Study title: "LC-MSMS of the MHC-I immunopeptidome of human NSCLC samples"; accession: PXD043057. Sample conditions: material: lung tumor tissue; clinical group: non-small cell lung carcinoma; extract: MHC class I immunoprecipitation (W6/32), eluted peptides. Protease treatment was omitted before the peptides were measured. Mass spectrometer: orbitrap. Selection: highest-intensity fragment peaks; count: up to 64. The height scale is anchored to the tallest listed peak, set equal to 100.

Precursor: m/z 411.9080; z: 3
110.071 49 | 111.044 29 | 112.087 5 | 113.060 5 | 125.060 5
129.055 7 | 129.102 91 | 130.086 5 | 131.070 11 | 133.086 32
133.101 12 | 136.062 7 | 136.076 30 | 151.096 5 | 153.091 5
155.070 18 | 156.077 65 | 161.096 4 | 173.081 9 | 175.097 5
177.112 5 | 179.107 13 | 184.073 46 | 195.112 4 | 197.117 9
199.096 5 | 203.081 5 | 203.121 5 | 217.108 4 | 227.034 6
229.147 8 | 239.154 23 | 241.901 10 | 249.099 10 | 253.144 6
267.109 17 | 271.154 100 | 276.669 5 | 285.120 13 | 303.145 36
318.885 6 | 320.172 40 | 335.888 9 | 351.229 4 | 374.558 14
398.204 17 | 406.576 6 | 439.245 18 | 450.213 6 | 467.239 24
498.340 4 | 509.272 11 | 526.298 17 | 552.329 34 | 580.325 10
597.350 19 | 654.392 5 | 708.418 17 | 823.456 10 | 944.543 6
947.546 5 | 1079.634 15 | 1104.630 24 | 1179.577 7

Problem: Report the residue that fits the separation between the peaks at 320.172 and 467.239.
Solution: The two peaks differ by 147.067; this matches phenylalanine (F), residue mass 147.068.

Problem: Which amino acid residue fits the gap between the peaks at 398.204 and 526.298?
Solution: Here the gap is 128.094, a match for lysine (K) with its residue mass of 128.095.

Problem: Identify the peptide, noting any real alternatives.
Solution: YRFIKKLEH (0.99)

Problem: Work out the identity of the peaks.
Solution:
ion	m/z
imm. H	110.071
imm. R-NH3	112.087
imm. Y	136.076
y1	156.077
y2-H2O	267.109
y2	285.120
b2-NH3	303.145
b2	320.172
y3	398.204
a3	439.245
b3-NH3	450.213
b3	467.239
y4-NH3	509.272
y4	526.298
a4	552.329
b4	580.325
y5	654.392
b5	708.418

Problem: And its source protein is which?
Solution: Phosphatidylinositol 4-phosphate 5-kinase type-1 gamma (PIP5K1C, O60331), residues 403 to 411.

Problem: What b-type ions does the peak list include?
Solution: b2, b3, b4 and b5.